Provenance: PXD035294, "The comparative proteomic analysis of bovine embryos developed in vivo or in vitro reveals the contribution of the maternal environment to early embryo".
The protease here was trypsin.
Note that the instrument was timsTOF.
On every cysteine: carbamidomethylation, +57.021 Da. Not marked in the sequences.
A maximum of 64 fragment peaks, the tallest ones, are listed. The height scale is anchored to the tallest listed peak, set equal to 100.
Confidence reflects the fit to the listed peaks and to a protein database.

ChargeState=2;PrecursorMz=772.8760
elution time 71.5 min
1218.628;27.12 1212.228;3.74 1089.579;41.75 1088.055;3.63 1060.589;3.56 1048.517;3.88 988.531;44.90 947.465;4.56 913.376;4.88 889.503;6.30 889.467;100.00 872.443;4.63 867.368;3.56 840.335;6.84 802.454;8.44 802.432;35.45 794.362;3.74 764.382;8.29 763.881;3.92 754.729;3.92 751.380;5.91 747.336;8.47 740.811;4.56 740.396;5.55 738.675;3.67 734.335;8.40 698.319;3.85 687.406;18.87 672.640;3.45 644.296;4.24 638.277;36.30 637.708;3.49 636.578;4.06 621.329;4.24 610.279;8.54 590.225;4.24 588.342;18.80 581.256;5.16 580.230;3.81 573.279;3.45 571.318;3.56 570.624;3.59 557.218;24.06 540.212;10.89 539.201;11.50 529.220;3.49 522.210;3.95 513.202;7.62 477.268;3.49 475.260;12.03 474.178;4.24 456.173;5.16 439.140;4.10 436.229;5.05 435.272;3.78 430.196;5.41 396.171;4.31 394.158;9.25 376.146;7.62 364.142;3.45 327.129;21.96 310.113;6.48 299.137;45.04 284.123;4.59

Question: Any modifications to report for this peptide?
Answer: None.

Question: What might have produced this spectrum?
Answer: {"YYETVSDVLNSVR": "very strong"}

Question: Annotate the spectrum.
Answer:
299.137  a_2
327.129  b_2
376.146  internal-YET-H2O
394.158  internal-YET
436.229  y_8-H2O²⁺
456.173  b_3
475.260  y_4
529.220  a_4
539.201  b_4-H2O
557.218  b_4
571.318  y_5-NH3
588.342  y_5
638.277  b_5-H2O
687.406  y_6
763.881  p-H2O²⁺
802.432  y_7
840.335  b_7-H2O
872.443  y_8-NH3
889.467  y_8
988.531  y_9
1089.579  y_10
1218.628  y_11

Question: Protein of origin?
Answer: Conserved oligomeric Golgi complex subunit 2 (COG2, F1MQ89), residues 646 to 658.

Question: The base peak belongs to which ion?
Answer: The ion y_8 gives the peak at m/z 889.467; it corresponds to the last 8 residues (SDVLNSVR), charge 1+.